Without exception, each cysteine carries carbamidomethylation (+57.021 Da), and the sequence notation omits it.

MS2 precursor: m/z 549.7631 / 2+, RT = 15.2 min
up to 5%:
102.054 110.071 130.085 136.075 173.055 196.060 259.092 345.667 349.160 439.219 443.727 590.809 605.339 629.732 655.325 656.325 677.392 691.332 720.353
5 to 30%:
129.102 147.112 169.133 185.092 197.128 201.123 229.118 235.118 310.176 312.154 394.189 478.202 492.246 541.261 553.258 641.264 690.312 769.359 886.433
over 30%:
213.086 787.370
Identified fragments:
147.112  y1 +K
310.176  y2 +Y
439.219  y3 +E
553.258  y4 +N
690.312  y5 +H
345.667  y5^2+
787.370  y6 +P
394.189  y6^2+
886.433  y7 +V
443.727  y7^2+
492.246  y8^2+ +P
213.086  b2 +DP
312.154  b3 +V
129.102  y1-H2O
130.085  y1-NH3
769.359  y6-H2O
185.092  a2
541.261  parent-NH3^2+
169.133  int. PV-CO
197.128  int. PV
235.118  int. PH
349.160  int. PHN
478.202  int. PHNE
641.264  int. PHNEY
102.054  imm E
110.071  imm H
136.075  imm Y
Proposed sequence: DPVPHNEYK
Estimated confidence: near certain, 99%
Other contenders: none
Modified residues: none | Molecular formula: C49H71N13O16 | Calculated mass: 1097.5142 Da | Share of listed intensity explained: 86% | Backbone bonds with an ion: 8 of 8 | Protein's organism: Homo sapiens

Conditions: Species of origin: Homo sapiens. The digest was prepared with trypsin. Fragmentation mode: HCD.